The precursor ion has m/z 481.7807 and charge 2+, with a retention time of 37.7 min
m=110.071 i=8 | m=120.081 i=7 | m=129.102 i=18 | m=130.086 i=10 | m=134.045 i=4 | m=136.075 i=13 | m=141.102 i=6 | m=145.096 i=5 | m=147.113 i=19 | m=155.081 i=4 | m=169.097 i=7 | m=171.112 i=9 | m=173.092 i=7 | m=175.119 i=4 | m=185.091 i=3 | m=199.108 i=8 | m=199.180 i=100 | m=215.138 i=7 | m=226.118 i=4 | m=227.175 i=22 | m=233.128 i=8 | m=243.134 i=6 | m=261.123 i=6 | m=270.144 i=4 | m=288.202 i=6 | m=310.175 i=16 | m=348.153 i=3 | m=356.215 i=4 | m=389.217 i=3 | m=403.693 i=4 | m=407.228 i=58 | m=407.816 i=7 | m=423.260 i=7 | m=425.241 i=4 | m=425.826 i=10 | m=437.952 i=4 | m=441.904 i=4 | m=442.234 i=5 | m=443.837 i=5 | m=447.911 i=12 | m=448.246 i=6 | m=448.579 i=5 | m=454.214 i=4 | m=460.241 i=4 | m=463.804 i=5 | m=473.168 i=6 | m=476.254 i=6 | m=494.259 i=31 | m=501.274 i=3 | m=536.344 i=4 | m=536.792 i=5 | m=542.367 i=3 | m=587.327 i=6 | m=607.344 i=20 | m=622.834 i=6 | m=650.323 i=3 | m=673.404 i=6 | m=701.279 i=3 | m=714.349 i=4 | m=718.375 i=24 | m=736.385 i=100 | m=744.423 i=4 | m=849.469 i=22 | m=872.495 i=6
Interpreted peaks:
147.113: y1 +K
310.175: y2 +Y
407.228: y3 +P
494.259: y4 +S
607.344: y5 +I
736.385: y6 +E
849.469: y7 +I
425.241: y7(2+)
227.175: b2 +LI
356.215: b3 +E
129.102: y1-18
130.086: y1-17
389.217: y3-18
476.254: y4-18
718.375: y6-18
199.180: a2
185.091: SP internal
215.138: IE-28 internal
233.128: PY-28 internal
243.134: IE internal
261.123: PY internal
348.153: SPY internal
136.075: Y immonium
Rank 1: LIEISPYK
How sure: near certain
Mods: none
Elemental formula: C46H75N9O13
Precursor error: -1.6 ppm
Bond coverage: 7 of 7
Source protein: Ethanolamine-phosphate phospho-lyase (ETNPPL, Q8TBG4)
Protein positions: 146-153
Species: Homo sapiens
Observed mass: 961.547 Da
Order not shown by the fragments: none

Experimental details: Species sampled: Homo sapiens. Ions fragmented via HCD.